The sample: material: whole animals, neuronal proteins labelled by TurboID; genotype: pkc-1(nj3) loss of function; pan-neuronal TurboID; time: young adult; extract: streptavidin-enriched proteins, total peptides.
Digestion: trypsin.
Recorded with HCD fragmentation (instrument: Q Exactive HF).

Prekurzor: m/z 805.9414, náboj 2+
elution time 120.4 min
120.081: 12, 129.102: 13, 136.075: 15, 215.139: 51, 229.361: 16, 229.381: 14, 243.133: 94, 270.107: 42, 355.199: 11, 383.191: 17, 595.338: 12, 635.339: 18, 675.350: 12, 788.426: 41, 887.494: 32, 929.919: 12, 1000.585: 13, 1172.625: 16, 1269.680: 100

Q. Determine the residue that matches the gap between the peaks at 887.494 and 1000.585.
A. Delta = 113.091; match: leucine or isoleucine (L/I) (residue mass 113.084).

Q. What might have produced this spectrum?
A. ELVPGDIVLLNTGDR
How sure: 99%

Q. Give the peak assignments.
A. {"y12": 1269.68, "b2": 243.13, "a2": 215.14, "int PGD": 270.11, "y7": 788.43, "y8": 887.49, "y12^2+": 635.34, "int PGDI": 383.19, "y11": 1172.63, "y9": 1000.59, "y6": 675.35}

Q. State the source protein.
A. Calcium-transporting ATPase (pmr-1, G5EDU1), residues 215 to 229.